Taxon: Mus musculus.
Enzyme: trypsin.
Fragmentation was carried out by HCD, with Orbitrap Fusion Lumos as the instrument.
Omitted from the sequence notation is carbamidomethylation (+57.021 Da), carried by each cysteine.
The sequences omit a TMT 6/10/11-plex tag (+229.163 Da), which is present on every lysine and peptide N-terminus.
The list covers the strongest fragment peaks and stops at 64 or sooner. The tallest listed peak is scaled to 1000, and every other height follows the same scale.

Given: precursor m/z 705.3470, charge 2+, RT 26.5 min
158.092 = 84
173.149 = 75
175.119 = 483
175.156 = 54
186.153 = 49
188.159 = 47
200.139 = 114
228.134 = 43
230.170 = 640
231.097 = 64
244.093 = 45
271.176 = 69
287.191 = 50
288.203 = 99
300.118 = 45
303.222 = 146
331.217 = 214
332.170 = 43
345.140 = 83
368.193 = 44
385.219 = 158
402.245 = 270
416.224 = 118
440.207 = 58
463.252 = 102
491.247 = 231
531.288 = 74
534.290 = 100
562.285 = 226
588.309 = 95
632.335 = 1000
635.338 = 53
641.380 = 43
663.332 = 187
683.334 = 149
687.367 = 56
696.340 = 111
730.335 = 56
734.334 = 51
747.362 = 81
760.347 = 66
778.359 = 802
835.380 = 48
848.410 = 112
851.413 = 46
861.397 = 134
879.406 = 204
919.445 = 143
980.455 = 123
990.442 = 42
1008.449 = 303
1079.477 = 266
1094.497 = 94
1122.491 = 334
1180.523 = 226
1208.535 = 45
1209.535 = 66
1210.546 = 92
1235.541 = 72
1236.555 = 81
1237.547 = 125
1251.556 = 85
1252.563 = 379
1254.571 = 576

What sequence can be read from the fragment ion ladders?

Precursor: m/z 705.3470; charge: 2+; neutral mass: 1408.679 Da.

For the y series, read from the C-terminus and start from water plus a proton (19.018):
y1 175.119: +156.101 = R
y2 288.203: +113.084 = L/I
y3 402.245: +114.042 = N
y4 531.288: +129.043 = E
y5 632.335: +101.047 = T
y6 747.362: +115.027 = D
y7 848.410: +101.048 = T
y8 919.445: +71.035 = A
y9 1079.477: +160.032 = C(+57.02)
Last y ion to whole peptide (MH+): 330.21 = T with the terminal +229.16

Beginning at a proton (1.007), read the b ions from the N-terminus:
b1 331.217: +330.210 = T with the terminal +229.16
b2 491.247: +160.030 = C(+57.02)
b3 562.285: +71.038 = A
b4 663.332: +101.047 = T
b5 778.359: +115.027 = D
b6 879.406: +101.047 = T
b7 1008.449: +129.043 = E
b8 1122.491: +114.042 = N
Last b ion to whole peptide (MH+, less water): 269.19 = possibly L/I + R (order not shown)

TCATDTENIR, calculated mass 1408.682 Da, is the peptide that was matched. The steps do not tell L from I, so the letters chosen there are not shown by the ladders.

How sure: 99%
Interpreted peaks: y1 (175.119), y2 (288.203), y3 (402.245), y4 (531.288), y5 (632.335), y6 (747.362), y7 (848.410), y8 (919.445), y9 (1079.477), b1 (331.217), b2 (491.247), b3 (562.285), b4 (663.332), b5 (778.359), b6 (879.406), b7 (1008.449), b8 (1122.491), y1-NH3 (158.092), y2-NH3 (271.176), y3-NH3 (385.219), y6-NH3 (730.335), b5-H2O (760.347), b6-H2O (861.397), b7-H2O (990.442), a1 (303.222), a2 (463.252), a3 (534.290), a4 (635.338), a6 (851.413), a7 (980.455), a8 (1094.497), p-H2O^2 (696.340), int NI-CO (200.139), int NI (228.134), int TE (231.097), int EN (244.093), int TEN (345.140), intact tag (230.170)